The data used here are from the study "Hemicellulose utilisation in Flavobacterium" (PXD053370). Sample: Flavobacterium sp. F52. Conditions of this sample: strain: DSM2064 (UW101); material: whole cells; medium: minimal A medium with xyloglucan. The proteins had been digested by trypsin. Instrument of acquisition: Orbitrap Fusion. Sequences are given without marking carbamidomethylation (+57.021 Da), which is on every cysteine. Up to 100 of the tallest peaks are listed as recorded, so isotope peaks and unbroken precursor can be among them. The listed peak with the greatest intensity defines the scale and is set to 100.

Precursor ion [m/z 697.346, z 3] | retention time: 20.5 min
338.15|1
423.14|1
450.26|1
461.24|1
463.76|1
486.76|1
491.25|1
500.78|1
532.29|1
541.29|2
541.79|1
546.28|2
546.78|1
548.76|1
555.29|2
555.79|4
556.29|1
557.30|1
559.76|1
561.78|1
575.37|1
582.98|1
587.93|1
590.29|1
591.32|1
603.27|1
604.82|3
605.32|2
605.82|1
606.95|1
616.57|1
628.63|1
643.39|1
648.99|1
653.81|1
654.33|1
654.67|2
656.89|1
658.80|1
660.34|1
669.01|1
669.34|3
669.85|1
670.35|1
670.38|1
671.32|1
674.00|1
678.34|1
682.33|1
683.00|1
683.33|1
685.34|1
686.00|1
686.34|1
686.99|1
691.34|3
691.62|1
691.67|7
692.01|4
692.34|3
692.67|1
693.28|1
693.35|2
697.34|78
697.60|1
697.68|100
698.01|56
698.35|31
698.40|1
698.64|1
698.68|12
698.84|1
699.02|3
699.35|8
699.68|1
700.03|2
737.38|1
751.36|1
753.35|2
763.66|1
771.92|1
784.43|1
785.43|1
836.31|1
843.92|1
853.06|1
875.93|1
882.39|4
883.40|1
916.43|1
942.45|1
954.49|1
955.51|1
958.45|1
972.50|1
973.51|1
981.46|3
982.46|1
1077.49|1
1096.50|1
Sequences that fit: {"ERGITINTSHVEYETANR": "99%"}
Modifications: none | Molecular formula: C87H140N28O32 | Monoisotopic mass: 2089.0188 Da | Intensity explained: 83% | Cleavages seen: 12 of 17 | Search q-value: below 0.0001 | Precursor neutral mass: 2089.016 Da
Marked peaks: y4 = 461.24 | b9^2+ = 486.76 | b10-H2O^2+ = 546.28 | b10-H2O^2+ isotope = 546.78 | b10^2+ = 555.29 | b5 = 557.30 | y9^2+ = 559.76 | y5 = 590.29 | y10^2+ = 603.27 | b11^2+ = 604.82 | b11^2+ isotope = 605.32 | b11^2+ 2nd isotope = 605.82 | y11^2+ = 653.81 | y17^3+ = 654.33 | y17^3+ isotope = 654.67 | b12-H2O^2+ = 660.34 | b12^2+ = 669.34 | b6 = 670.38 | prec-H2O^3+ = 691.34 | prec-NH3^3+ = 691.67 | prec-NH3^3+ isotope = 692.01 | prec-NH3^3+ 2nd isotope = 692.34 | prec-NH3^3+ 3rd isotope = 692.67 | prec^3+ = 697.34 | prec^3+ isotope = 697.68 | prec^3+ 2nd isotope = 698.01 | prec^3+ 3rd isotope = 698.35 | y6 = 753.35 | b7 = 784.43 | b7 isotope = 785.43 | y7 = 882.39 | y7 isotope = 883.40 | b9-H2O = 954.49 | b17^2+ = 958.45 | b9 = 972.50 | b9 isotope = 973.51 | y8 = 981.46 | y8 isotope = 982.46